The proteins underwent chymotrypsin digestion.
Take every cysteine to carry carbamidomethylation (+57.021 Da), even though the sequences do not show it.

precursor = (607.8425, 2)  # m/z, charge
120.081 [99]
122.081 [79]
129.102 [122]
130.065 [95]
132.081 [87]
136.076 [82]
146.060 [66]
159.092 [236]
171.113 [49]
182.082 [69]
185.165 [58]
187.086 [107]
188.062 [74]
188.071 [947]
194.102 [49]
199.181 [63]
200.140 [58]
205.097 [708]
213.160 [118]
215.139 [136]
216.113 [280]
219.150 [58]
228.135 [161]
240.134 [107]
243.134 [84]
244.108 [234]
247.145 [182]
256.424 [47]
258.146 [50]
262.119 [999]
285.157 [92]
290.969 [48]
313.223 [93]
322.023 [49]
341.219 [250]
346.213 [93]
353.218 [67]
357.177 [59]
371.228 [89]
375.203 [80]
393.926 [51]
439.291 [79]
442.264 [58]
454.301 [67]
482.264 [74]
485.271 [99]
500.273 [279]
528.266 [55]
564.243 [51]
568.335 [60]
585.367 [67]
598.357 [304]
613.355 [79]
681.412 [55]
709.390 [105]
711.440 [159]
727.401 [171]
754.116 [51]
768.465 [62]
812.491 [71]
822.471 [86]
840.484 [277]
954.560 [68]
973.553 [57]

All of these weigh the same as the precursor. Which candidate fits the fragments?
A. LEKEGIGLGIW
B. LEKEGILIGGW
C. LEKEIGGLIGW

Chosen: C (LEKEIGGLIGW). Matched fragment ions of the b and y series: 7 for A, 5 for B and 9 for C.

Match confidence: confident
Annotation: 262.119 [y2], 205.097 [y1], 500.273 [b4], 840.484 [b8], 341.219 [internal IGGL], 159.092 [imm. W], 244.108 [y2-H2O], 727.401 [b7], 228.135 [internal IGG], 215.139 [a2], 187.086 [y1-H2O], 709.390 [b7-H2O], 371.228 [b3], 822.471 [b8-H2O], 243.134 [b2], 375.203 [y3], 613.355 [b5], 482.264 [b4-H2O], 812.491 [a8], 353.218 [b3-H2O], 357.177 [internal EIGG]